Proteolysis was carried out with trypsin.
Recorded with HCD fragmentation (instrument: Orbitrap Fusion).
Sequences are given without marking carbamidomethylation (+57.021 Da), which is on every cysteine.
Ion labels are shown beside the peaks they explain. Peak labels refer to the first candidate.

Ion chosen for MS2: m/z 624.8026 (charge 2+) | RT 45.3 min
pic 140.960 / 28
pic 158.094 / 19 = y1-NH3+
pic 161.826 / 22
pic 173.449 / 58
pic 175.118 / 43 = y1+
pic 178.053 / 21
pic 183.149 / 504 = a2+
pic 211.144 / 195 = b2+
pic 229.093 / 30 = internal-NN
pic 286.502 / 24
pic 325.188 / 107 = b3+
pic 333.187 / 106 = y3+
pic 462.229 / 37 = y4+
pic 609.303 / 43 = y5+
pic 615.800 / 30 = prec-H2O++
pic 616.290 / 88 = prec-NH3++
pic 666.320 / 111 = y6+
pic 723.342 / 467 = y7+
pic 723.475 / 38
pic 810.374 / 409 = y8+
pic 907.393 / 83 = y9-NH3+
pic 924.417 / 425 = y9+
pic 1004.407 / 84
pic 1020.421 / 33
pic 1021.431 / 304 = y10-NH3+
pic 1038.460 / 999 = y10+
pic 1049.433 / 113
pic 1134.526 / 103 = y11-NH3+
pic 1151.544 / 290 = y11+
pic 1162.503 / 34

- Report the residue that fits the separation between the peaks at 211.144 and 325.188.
  A residue mass of 114.043, that of asparagine (N), matches the observed gap of 114.044.

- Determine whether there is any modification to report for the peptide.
  Negative.

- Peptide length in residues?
  12 residues long.

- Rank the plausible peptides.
  PLNNSGGFESAR
Reliability: near certain

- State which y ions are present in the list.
  y1, y3, y4, y5, y6, y7, y8, y9, y10 and y11.

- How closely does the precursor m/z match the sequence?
  The m/z calculates to 624.8020, so the error is +0.9 ppm.